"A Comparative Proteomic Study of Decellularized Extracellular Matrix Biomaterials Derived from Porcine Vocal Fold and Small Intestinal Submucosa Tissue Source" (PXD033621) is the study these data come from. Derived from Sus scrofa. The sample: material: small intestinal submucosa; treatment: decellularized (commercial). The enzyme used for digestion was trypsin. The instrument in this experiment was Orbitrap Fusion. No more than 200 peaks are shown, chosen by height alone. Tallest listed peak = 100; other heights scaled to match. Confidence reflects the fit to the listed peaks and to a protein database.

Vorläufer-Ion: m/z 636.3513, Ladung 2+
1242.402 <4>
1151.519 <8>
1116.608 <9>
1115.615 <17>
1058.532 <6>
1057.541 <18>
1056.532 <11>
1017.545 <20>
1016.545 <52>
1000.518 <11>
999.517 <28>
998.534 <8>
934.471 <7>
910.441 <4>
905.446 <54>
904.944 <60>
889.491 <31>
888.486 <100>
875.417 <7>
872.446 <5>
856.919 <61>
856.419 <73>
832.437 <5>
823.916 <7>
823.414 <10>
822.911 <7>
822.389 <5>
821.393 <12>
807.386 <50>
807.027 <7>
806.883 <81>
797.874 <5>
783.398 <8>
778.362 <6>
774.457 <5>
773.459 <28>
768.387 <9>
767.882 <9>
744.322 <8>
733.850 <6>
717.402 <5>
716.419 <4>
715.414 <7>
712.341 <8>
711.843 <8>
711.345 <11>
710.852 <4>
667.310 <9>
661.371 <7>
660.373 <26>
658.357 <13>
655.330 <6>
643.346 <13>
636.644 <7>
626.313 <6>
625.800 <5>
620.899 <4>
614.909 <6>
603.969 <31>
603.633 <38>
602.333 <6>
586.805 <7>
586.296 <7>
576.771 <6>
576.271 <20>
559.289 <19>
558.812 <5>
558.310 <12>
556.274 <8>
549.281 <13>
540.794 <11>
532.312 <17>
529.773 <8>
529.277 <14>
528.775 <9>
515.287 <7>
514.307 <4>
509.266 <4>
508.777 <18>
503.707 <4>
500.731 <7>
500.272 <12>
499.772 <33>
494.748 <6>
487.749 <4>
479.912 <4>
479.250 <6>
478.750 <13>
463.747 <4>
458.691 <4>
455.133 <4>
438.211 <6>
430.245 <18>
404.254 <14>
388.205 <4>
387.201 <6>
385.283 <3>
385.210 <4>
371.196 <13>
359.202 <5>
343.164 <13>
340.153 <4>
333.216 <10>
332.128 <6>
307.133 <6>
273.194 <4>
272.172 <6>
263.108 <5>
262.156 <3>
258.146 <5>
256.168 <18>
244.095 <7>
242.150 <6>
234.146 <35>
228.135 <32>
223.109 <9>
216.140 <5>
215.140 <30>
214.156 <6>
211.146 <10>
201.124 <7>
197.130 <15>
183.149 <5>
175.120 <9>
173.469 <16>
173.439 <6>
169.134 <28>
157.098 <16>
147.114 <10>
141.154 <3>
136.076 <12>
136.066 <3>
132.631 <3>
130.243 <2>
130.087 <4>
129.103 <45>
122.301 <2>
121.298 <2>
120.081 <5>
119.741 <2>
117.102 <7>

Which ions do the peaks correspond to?
147.114 is y1 | 234.146 is y2 | 333.216 is y3 | 404.254 is y4 | 532.312 is y5 | 660.373 is y6 | 773.459 is y7 | 888.486 is y8 | 1016.545 is y9 | 508.777 is y9^2+ | 1115.615 is y10 | 558.310 is y10^2+ | 157.098 is b2 | 256.168 is b3 | 130.087 is y1-NH3 | 514.307 is y5-H2O | 515.287 is y5-NH3 | 643.346 is y6-NH3 | 998.534 is y9-H2O | 999.517 is y9-NH3 | 499.772 is y9-H2O^2+ | 129.103 is a2 | 258.146 is AVS internal | 343.164 is VQD internal | 500.272 is y9-H2O^2+ isotope | 558.812 is y10^2+ isotope | 661.371 is y6 isotope | 774.457 is y7 isotope | 889.491 is y8 isotope | 1000.518 is y9-NH3 isotope | 1017.545 is y9 isotope | 1116.608 is y10 isotope

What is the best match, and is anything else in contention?
GVVQDLQQAVSK, probability 0.99

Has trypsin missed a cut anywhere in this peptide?
No, none.

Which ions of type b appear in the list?
b2 and b3.

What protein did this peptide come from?
Elongation factor 1-delta (EEF1D, A0A4X1UW58), residues 453 to 464; the same sequence is also encoded elsewhere (other genes: 9).